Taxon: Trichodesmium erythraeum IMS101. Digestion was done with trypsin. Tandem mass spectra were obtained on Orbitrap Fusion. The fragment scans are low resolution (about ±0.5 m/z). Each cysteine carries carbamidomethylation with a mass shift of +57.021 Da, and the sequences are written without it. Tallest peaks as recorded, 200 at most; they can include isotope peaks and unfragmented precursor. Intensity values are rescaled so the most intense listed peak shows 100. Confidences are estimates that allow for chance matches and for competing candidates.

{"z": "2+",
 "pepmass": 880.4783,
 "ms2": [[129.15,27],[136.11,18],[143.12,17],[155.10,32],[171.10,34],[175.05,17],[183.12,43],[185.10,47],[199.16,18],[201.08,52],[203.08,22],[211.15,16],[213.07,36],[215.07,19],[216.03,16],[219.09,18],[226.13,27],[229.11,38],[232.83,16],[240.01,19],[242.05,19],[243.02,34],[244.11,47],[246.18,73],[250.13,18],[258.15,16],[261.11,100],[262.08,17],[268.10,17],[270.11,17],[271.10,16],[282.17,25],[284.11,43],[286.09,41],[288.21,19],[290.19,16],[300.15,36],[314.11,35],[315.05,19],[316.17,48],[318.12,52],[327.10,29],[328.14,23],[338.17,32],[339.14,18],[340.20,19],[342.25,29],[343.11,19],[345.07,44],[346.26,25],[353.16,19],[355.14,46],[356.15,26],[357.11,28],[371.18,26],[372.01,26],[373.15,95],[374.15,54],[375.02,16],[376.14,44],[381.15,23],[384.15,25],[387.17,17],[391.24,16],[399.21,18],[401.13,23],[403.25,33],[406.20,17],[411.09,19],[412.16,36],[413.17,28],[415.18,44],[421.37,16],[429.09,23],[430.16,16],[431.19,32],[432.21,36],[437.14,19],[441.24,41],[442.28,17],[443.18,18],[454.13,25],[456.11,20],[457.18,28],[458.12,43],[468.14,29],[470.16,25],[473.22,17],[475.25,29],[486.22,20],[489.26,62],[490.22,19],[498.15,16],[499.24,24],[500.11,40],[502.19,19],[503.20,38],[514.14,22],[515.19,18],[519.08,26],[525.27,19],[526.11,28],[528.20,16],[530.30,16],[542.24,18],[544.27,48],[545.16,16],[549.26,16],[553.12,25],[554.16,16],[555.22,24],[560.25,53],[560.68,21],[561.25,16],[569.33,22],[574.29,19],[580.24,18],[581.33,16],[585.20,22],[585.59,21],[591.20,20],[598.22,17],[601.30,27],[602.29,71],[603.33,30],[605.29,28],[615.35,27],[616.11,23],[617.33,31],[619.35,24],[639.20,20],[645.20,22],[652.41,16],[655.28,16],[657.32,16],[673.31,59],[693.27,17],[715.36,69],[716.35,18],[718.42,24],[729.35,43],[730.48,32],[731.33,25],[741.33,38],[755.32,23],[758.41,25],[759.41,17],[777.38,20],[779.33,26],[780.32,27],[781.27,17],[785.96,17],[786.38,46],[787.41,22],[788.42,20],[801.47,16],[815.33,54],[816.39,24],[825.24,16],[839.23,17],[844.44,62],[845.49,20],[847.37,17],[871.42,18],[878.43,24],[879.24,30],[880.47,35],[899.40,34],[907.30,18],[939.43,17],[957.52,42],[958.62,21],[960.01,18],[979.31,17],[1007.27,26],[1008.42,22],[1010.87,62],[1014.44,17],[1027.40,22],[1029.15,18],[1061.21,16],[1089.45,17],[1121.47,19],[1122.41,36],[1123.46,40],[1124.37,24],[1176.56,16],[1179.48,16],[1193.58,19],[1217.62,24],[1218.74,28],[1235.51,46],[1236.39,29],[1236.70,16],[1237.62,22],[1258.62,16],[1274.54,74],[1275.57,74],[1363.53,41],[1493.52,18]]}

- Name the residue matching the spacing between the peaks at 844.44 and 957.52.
  Gap 113.08: leucine or isoleucine (L/I), residue mass 113.08.

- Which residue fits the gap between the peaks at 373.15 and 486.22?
  Observed 113.07, residue mass 113.08, matched to leucine or isoleucine (L/I).

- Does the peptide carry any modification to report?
  Nope.

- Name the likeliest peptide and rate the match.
  SDLGIGPYIEIILDNK
Certainty: 99%

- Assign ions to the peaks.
  m/z 261.11: y(2)
m/z 373.15: b(4)
m/z 1275.57: y(11) iso1
m/z 1274.54: y(11)
m/z 602.29: y(5)
m/z 715.36: y(6)
m/z 844.44: y(7)
m/z 489.26: y(4)
m/z 316.17: b(3)
m/z 355.14: b(4)-H2O
m/z 376.14: y(3)
m/z 957.52: y(8)
m/z 603.33: y(5) iso1
m/z 468.14: b(5)-H2O
m/z 1217.62: y(10)
m/z 203.08: b(2)
m/z 958.62: y(8) iso1
m/z 486.22: b(5)
m/z 845.49: y(7) iso1
m/z 525.27: b(6)-H2O
m/z 490.22: y(4) iso1
m/z 288.21: a(3)
m/z 136.11: imm(Y)
m/z 716.35: y(6) iso1
m/z 871.42: parent-H2O++
m/z 175.05: a(2)